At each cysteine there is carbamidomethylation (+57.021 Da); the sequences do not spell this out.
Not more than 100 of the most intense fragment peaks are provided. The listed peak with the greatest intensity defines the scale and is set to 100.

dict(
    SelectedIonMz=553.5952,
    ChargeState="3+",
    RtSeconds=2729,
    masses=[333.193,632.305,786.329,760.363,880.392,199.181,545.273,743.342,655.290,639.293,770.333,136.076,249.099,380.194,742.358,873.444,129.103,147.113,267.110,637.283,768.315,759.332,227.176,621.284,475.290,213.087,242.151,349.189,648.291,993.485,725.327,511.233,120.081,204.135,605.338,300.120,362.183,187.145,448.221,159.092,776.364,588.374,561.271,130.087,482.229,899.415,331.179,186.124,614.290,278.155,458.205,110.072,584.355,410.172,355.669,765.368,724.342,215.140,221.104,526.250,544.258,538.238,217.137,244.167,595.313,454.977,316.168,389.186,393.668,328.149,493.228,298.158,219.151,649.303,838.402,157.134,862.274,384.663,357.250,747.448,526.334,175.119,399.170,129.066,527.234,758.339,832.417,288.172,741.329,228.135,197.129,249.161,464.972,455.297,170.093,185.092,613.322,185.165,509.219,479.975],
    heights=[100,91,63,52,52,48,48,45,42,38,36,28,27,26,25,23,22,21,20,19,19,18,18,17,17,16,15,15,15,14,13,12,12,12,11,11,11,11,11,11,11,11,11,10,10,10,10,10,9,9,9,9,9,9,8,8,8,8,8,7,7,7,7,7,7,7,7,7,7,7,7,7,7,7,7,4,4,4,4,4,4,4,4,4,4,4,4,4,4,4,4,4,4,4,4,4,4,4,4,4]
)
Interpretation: EHIM(ox)QMLQSPDWK
Match confidence: 65%
Other candidates: EHIMQM(ox)LQSPDWK, probability 35%
These differ only in where the modification sits.
From protein: Ran-binding protein 6 (RANBP6, O60518)
Residues: 369-381
Organism: Homo sapiens
Precursor neutral mass: 1657.764 Da
Fragment assignments, assuming the first:
| m/z | ion |
|---|---|
| 110.07 | H immonium |
| 129.10 | y1-H2O |
| 130.09 | y1-NH3 |
| 147.11 | y1 |
| 159.09 | W immonium |
| 185.09 | int(SP) |
| 213.09 | int(PD) |
| 242.15 | int(LQ) |
| 249.10 | b2-H2O |
| 267.11 | b2 |
| 300.12 | int(SPD) |
| 316.17 | y2-NH3 |
| 328.15 | b5^2 |
| 333.19 | y2 |
| 362.18 | b3-H2O |
| 380.19 | b3 |
| 384.66 | b6-H2O^2 |
| 389.19 | int(IM(ox)Q) |
| 393.67 | b6^2 |
| 399.17 | int(PDW) |
| 448.22 | y3 |
| 509.22 | b4-H2O |
| 526.25 | int(HIM(ox)Q) |
| 527.23 | b4 |
| 545.27 | y4 |
| 614.29 | y5-H2O |
| 632.31 | y5 |
| 637.28 | b5-H2O |
| 655.29 | b5 |
| 742.36 | y6-H2O |
| 743.34 | y6-NH3 |
| 758.34 | a6 |
| 760.36 | y6 |
| 765.37 | y12^2 |
| 768.32 | b6-H2O |
| 786.33 | b6 |
| 873.44 | y7 |
| 899.42 | b7 |

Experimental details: Source organism: Homo sapiens. Protease for the digest: trypsin. Fragmentation was carried out by HCD.